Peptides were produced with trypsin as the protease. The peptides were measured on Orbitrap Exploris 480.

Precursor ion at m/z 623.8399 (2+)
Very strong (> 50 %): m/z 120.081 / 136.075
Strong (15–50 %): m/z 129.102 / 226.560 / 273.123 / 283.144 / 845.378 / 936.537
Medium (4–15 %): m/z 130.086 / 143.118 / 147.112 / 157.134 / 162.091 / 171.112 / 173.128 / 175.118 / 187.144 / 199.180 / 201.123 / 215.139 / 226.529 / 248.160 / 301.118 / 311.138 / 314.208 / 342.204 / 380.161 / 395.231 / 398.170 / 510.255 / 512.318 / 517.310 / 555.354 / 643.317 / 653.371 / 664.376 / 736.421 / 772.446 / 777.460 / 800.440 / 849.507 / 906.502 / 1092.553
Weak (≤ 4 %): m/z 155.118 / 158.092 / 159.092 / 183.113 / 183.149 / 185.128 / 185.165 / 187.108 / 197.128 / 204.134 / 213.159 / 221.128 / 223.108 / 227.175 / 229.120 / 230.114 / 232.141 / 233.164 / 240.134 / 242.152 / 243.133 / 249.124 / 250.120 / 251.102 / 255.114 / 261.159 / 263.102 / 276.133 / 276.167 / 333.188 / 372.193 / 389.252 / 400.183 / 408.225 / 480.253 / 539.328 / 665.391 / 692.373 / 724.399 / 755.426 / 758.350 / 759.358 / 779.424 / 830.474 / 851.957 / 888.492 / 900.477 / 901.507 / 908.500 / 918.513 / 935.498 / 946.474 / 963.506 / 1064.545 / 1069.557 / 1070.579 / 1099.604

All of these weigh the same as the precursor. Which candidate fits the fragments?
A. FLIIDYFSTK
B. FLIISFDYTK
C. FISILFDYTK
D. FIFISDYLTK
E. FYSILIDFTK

It is E, FYSILIDFTK. Matching b and y ions: 4 for A, 4 for B, 4 for C, 5 for D and 10 for E.

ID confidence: 0.99
Explained peaks: 120.081 imm F, 129.102 y1-18, 130.086 y1-17, 136.075 imm Y, 147.112 y1, 173.128 SI-28 internal, 183.113 SI-18 internal, 199.180 IL-28 internal, 201.123 SI internal, 221.128 FT-28 internal, 223.108 YS-28 internal, 227.175 IL internal, 229.120 ID internal, 248.160 y2, 249.124 FT internal, 251.102 YS internal, 263.102 DF internal, 283.144 a2, 311.138 b2, 314.208 SIL internal, 342.204 LID internal, 380.161 b3-18, 395.231 y3, 398.170 b3, 510.255 y4, 736.421 y6, 849.507 y7, 936.537 y8, 1099.604 y9
Apparently also in the isolation window: RPTLANFYELFQITR (3+), giving 175.118 y1, 276.167 y2, 389.252 y3, 517.310 y4, 539.328 b5, 653.371 b6, 664.376 y5, 777.460 y6, 800.440 b7, 906.502 y7, 963.506 b8, 1092.553 b9